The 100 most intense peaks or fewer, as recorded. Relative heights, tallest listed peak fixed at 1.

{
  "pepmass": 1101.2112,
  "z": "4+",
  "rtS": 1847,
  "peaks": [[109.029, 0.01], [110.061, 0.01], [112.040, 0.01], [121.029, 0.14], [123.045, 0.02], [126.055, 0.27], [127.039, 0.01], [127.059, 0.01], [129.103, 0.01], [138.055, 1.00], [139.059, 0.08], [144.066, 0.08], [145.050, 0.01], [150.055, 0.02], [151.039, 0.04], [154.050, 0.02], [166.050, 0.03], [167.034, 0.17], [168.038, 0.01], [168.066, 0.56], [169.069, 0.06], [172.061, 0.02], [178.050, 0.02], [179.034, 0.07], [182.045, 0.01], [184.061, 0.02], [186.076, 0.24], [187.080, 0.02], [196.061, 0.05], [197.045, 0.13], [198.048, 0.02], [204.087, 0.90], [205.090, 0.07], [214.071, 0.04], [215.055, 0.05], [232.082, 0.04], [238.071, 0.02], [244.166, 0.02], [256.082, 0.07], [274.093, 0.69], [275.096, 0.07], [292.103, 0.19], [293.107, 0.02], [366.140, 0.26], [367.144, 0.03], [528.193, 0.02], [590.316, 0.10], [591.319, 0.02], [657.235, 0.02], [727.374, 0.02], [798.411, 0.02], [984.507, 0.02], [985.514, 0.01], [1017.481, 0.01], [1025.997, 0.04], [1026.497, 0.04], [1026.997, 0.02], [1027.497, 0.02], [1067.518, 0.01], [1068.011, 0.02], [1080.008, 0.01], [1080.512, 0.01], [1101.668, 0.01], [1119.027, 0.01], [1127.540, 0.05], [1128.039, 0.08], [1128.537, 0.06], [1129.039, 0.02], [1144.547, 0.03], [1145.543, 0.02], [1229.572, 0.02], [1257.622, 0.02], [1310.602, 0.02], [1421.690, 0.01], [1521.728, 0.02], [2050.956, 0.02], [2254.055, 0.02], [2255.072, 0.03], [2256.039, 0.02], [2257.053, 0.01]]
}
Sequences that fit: {"SSLNQTYIC[Carbamidomethyl]SVAHPASSTK, glycosylated (about 2351 Da of glycan, composition uncertain)": 0.90}
Explained peaks: 129.103 y1-H2O | 138.055 HexNAc fragment | 139.059 HexNAc fragment+i | 144.066 HexNAc fragment | 168.066 HexNAc-2H2O | 169.069 HexNAc-2H2O+i | 186.076 HexNAc-H2O | 187.080 HexNAc-H2O+i | 204.087 HexNAc | 205.090 HexNAc+i | 366.140 HexHexNAc | 367.144 HexHexNAc+i | 528.193 Hex2HexNAc | 590.316 y6 | 591.319 y6+i | 727.374 y7 | 798.411 y8 | 984.507 y10 | 985.514 y10+i | 1025.997 Y0^2 | 1026.497 Y0^2+i | 1026.997 Y0^2+2i | 1027.497 Y0^2+3i | 1127.540 Y1^2 | 1128.039 Y1^2+i | 1128.537 Y1^2+2i | 1129.039 Y1^2+3i | 1144.547 y11 | 1145.543 y11+i | 1257.622 y12 | 1521.728 y14 | 2050.956 Y0 | 2254.055 Y1 | 2255.072 Y1+i

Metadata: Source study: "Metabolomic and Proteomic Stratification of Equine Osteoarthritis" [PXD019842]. The sample was prepared from Equus caballus. Conditions of this sample: material: synovial fluid; extract: native (no depletion). enzyme=trypsin. The experiment used Q Exactive as its mass spectrometer.